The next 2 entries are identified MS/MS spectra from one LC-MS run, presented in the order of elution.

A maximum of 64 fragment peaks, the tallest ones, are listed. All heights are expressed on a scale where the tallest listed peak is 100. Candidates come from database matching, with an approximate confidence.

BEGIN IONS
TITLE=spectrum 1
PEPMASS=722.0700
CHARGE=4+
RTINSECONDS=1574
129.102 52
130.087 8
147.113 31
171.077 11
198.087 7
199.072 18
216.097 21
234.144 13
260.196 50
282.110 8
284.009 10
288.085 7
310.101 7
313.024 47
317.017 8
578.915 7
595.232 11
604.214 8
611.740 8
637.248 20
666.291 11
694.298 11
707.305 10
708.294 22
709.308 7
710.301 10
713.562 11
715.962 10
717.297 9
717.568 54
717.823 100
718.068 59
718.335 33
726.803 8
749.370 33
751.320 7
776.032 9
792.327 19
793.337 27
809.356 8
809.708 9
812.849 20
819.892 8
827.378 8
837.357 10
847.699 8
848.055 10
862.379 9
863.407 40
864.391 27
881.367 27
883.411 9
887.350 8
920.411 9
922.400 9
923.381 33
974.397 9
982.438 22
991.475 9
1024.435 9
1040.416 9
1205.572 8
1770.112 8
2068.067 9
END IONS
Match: QSEDTNTESKESDTKNEVNGTSEDIK (90%)
Labelled peaks: 129.102 y1-H2O+, 130.087 y1-NH3+, 147.113 y1+, 198.087 b2-H2O+, 199.072 b2-NH3+, 216.097 b2+, 260.196 y2+, 717.297 b13-H2O++, 717.568 precursor-H2O++++, 717.823 precursor-NH3++++, 718.068 precursor-NH3++++ isotope, 749.370 y7+, 863.407 y8+, 883.411 y16++, 887.350 b8-H2O+, 1205.572 y11+

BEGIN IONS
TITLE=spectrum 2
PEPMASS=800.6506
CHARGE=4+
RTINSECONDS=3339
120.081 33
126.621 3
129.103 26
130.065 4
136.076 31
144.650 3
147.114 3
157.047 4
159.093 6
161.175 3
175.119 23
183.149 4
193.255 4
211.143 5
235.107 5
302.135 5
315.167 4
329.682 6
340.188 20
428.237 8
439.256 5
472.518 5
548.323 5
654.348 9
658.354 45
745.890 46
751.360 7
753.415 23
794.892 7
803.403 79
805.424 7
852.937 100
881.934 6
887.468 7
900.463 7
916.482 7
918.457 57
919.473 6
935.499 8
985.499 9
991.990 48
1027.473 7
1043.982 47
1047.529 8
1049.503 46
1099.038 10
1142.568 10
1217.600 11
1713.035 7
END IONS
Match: DAKPLEVYSVDFMVDNAQLGFLVSDRDR (90%)
Labelled peaks: 120.081 F immonium, 136.076 Y immonium, 175.119 y1+, 183.149 int(PL-CO), 211.143 int(PL), 302.135 int(SVD), 315.167 b3+, 340.188 int(PLE), 428.237 y3-H2O+, 439.256 int(PLEV), 654.348 b6+, 745.890 y13++, 753.415 b7+, 794.892 y14-NH3++, 803.403 y14++, 852.937 y15++, 916.482 b8+, 918.457 y16++, 985.499 b9-H2O+, 991.990 y17++, 1047.529 y9-NH3+, 1049.503 y18++, 1099.038 y19++, 1142.568 y20++, 1217.600 b11+

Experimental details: Taxon: Homo sapiens. The peptides result from digestion with trypsin. Ions fragmented via HCD.